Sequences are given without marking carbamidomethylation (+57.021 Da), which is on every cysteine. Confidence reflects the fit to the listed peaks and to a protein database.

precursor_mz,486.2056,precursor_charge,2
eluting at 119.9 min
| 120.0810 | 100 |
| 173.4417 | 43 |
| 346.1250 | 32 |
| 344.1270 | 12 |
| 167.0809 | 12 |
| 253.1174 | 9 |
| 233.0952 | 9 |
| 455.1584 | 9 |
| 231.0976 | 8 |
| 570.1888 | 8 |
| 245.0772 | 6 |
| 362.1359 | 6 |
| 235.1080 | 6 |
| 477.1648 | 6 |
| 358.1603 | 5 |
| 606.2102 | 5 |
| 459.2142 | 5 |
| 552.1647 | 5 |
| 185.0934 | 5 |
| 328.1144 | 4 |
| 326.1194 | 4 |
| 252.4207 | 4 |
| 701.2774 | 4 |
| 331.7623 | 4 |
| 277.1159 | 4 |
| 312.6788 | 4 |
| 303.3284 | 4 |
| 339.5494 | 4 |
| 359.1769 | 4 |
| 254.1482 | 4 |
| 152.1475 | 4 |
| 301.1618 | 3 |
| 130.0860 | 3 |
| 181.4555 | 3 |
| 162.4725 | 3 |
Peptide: EMTEDLFS
Match probability: 90%
PTMs: none
Formula: C41H62N8O17S
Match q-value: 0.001
Organism: Mus musculus
Order not fixed by the main ion series: E1-T3, E4-D5, F7-S8
Matched peaks: 120.0810 immonium F; 231.0976 internal-TE; 233.0952 a2; 235.1080 y2-H2O; 245.0772 internal-ED; 253.1174 y2; 328.1144 internal-TED-H2O; 344.1270 b3-H2O; 346.1250 internal-TED; 358.1603 internal-EDL; 362.1359 b3; 477.1648 internal-MTED; 606.2102 b5; 701.2774 b6-H2O

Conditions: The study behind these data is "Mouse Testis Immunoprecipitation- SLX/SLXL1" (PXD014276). Source organism: Mus musculus. Immunoprecipitation of SLX/SLXL1 from mouse testis lysate followed by mass spectrometry. Testes from wild type, Slx knockout, Slxl1 knockout and double knockout males were compared to identify interacting proteins. Testis lysate IP with SLX/SLXL1 antibody on protein A Dynabeads, on-bead trypsin digestion, C18 desalting, nano LC (C18 50 cm, 180 min gradient), Orbitrap Fusion, data-dependent CID. The sample: material: testis lysate; treatment: SLX/SLXL1 antibody immunoprecipitation. Digestion of the proteins employed trypsin. Precursors were fragmented using HCD.